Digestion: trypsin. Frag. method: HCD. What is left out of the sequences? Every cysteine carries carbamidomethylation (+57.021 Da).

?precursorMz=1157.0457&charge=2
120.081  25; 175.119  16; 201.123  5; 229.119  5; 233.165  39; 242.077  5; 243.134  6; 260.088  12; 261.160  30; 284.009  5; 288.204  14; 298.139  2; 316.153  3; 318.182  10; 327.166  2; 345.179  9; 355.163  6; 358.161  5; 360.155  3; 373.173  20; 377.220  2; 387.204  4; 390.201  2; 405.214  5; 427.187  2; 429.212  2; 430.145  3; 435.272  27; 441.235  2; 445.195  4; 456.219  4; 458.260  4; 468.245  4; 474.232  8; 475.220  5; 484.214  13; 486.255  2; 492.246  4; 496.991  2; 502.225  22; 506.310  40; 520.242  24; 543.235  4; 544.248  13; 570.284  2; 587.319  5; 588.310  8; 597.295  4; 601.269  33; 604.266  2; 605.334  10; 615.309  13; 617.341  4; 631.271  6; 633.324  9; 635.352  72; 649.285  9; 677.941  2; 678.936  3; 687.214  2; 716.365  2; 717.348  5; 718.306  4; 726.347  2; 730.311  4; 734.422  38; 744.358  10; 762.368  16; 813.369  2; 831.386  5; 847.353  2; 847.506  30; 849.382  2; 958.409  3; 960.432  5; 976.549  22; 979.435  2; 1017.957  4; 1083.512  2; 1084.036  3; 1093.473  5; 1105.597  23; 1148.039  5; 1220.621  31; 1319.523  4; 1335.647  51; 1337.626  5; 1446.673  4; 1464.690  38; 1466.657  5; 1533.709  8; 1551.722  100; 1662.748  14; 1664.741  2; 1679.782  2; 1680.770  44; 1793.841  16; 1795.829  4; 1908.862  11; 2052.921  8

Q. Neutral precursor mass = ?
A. Subtract 1.00728 from the m/z and multiply the result by 2: 2312.077 Da.

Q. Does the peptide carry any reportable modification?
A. No reportable modification.

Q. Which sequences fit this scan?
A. FLGSDLESEDDEELVEAFLR (99%)

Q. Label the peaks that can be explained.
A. 120.081 [imm(F)]; 175.119 [y1+]; 201.123 [internal-DL-CO]; 229.119 [internal-DL]; 233.165 [a2+]; 242.077 [internal-GSD-H2O]; 243.134 [internal-LE]; 260.088 [internal-GSD]; 261.160 [b2+]; 288.204 [y2+]; 298.139 [internal-SDL-H2O]; 316.153 [internal-SDL]; 318.182 [b3+]; 358.161 [internal-DLE]; 373.173 [internal-LGSD]; 377.220 [a4+]; 387.204 [b4-H2O+]; 405.214 [b4+]; 435.272 [y3+]; 445.195 [internal-SDLE]; 492.246 [a5+]; 506.310 [y4+]; 520.242 [b5+]; 605.334 [a6+]; 615.309 [b6-H2O+]; 617.341 [y5-H2O+]; 633.324 [b6+]; 635.352 [y5+]; 734.422 [y6+]; 744.358 [b7-H2O+]; 762.368 [b7+]; 831.386 [b8-H2O+]; 847.506 [y7+]; 960.432 [b9-H2O+]; 976.549 [y8+]; 1017.957 [y18-H2O++]; 1083.512 [y19++]; 1093.473 [b10+]; 1105.597 [y9+]; 1148.039 [precursor-H2O++]; 1220.621 [y10+]; 1319.523 [b12-H2O+]; 1335.647 [y11+]; 1446.673 [y12-H2O+]; 1464.690 [y12+]; 1533.709 [y13-H2O+]; 1551.722 [y13+]; 1662.748 [y14-H2O+]; 1680.770 [y14+]; 1793.841 [y15+]; 1908.862 [y16+]; 2052.921 [y18+]

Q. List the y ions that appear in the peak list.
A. y1, y2, y3, y4, y5, y6, y7, y8, y9, y10, y11, y12, y13, y14, y15, y16, y18 and y19.

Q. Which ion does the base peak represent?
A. The annotation at m/z 1551.722 is y13+, which stands for the last 13 residues (SEDDEELVEAFLR), charge 1+.

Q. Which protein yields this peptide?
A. Coiled-coil domain-containing protein 8 (CCDC8, Q9H0W5), residues 139 to 158.